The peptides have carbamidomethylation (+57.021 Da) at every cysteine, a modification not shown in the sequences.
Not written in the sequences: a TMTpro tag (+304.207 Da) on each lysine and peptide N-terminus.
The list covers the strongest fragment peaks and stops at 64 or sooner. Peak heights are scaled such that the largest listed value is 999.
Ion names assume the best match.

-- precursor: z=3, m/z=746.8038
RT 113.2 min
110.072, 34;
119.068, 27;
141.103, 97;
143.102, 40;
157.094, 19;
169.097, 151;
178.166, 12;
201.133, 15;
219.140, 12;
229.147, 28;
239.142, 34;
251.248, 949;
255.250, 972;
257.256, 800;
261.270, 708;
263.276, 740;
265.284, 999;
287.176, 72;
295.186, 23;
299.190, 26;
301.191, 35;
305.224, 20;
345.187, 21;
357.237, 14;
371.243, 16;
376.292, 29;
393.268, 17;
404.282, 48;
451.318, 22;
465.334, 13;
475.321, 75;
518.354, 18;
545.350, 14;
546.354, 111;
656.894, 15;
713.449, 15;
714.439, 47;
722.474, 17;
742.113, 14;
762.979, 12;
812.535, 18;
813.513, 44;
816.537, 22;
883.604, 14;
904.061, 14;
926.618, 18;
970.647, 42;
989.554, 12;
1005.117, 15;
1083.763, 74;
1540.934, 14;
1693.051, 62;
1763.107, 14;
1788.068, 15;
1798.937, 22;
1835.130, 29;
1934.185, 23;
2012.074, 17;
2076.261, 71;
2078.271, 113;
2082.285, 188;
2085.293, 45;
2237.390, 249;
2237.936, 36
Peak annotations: a1 = 376.292, b1 = 404.282, y1 = 451.318, b2 = 475.321, a3 = 518.354, b3 = 546.354, y7^2 = 713.449, b5 = 714.439, y8^2 = 762.979, b6 = 813.513, y3 = 970.647, y10 = 1693.051, b12 = 1788.068, y12 = 1835.130
Best candidate: VAAPAVLNDISKK (good, 90%)
Modifications: only the fixed ones; Chemical formula: C83[13C]21H179N19[15N]6O27; Theoretical neutral mass: 2237.3929 Da; Mass error: -1.5 ppm; Protein match: Protein PRRC2C isoform X2 (Prrc2c, A0A9J7JSD1); Observed mass: 2237.390 Da; Order not fixed by the main ion series: P4-A5, L7-I10, S11-K12

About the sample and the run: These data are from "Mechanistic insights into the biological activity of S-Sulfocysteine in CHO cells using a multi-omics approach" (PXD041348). Origin (species): Cricetulus griseus. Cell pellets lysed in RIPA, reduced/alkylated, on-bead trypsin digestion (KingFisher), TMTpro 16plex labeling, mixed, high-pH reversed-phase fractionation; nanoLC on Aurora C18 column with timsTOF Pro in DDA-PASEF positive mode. Experimental condition: run type: fraction series; strain: CHO-K1 GS; material: cells; extract: tryptic peptides, high pH reversed-phase fraction; fraction: fraction 4. The digestion used trypsin. The experiment used timsTOF Pro as its mass spectrometer.